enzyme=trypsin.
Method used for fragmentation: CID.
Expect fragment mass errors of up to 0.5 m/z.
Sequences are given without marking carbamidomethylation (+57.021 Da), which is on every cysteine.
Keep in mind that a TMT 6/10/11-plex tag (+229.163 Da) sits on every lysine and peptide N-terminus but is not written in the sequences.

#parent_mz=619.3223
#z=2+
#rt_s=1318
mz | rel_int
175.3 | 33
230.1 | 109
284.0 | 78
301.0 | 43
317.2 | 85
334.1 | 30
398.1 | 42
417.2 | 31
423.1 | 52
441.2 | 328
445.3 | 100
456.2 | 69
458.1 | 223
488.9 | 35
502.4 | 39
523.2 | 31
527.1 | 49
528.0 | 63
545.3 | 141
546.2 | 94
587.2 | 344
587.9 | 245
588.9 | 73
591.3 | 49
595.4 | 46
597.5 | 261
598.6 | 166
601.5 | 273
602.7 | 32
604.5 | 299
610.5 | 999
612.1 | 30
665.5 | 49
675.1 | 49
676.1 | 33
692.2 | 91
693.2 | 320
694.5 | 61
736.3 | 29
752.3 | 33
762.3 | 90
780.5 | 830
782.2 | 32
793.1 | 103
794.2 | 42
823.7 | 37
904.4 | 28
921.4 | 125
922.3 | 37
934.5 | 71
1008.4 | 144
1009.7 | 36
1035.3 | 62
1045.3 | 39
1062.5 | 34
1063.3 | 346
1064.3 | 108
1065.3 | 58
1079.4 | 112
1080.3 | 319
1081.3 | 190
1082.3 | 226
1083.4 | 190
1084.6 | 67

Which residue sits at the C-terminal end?
Residue: arginine (R).

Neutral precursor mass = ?
1236.630 Da, where the mass equals 2 times (m/z − 1.00728).

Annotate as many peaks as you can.
458.1 (y4), 545.3 (y5), 692.2 (y6), 793.1 (y7), 921.4 (y8), 317.2 (b1), 445.3 (b2), 693.2 (b4), 780.5 (b5), 934.5 (b7), 1063.3 (b8), 441.2 (y4-17), 527.1 (y5-18), 904.4 (y8-17), 762.3 (b5-18), 1045.3 (b8-18), 417.2 (a2), 610.5 (precursor-18^2), 794.2 (y7 isotope), 922.3 (y8 isotope), 1064.3 (b8 isotope)

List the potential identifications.
SQTFSPGER (0.99)